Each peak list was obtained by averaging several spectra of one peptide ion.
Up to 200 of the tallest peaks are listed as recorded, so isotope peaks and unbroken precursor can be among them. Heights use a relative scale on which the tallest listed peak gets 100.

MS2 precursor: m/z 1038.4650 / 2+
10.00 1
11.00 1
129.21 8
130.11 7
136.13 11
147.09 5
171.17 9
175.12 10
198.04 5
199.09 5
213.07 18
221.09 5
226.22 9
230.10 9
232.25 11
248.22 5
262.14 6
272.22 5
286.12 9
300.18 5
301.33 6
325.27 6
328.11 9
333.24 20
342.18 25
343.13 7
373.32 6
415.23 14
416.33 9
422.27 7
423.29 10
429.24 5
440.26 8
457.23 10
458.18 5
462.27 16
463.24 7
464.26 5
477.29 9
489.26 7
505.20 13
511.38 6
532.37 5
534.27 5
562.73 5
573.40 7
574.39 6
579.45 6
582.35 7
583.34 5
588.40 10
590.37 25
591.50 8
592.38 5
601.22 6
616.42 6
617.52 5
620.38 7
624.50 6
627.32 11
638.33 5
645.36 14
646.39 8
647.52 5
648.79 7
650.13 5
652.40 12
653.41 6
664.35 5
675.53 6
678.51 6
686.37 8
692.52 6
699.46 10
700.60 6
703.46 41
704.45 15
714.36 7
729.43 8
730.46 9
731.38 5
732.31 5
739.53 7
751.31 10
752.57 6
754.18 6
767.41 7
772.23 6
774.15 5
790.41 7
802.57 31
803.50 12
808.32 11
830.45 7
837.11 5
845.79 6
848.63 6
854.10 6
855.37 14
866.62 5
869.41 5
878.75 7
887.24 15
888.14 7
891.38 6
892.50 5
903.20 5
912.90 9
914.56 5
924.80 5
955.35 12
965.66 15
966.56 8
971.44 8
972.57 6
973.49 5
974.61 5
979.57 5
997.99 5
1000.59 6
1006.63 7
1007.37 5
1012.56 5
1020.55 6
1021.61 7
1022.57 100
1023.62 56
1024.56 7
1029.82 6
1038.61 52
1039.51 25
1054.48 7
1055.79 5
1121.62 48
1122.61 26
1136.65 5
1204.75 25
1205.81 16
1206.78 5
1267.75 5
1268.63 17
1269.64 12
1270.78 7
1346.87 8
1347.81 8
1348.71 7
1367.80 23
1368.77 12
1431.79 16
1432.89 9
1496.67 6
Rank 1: STDPDEYM[Oxidation]VGYVLQETGR - secure
Modifications: oxidation on M8 | Chemical formula: C88H134N22O34S | Calculated mass: 2074.9154 Da | Order taken from the database: S1-D3, P4-E6
Peak assignments: 136.13 Y immonium | 171.17 b(2)-H2O+ | 175.12 y(1)+ | 232.25 y(2)+ | 286.12 b(3)-H2O+ | 333.24 y(3)+ | 373.32 a(4)+ | 462.27 y(4)+ | 573.40 y(5)-NH3+ | 590.37 y(5)+ | 591.50 y(5)+ 13C | 627.32 b(6)-H2O+ | 645.36 b(6)+ | 646.39 b(6)+ 13C | 703.46 y(6)+ | 704.45 y(6)+ 13C | 790.41 b(7)-H2O+ | 802.57 y(7)+ | 803.50 y(7)+ 13C | 808.32 b(7)+ | 887.24 y(15)++ | 955.35 b(8)+ | 965.66 y(8)+ | 966.56 y(8)+ 13C | 1022.57 y(9)+ | 1023.62 y(9)+ 13C | 1054.48 b(9)+ | 1121.62 y(10)+ | 1122.61 y(10)+ 13C | 1268.63 y(11)+ | 1269.64 y(11)+ 13C | 1431.79 y(12)+ | 1432.89 y(12)+ 13C

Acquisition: Sample: Zea mays. Fragment ions were generated by HCD. MS2 resolution: low (0.5 m/z tolerance).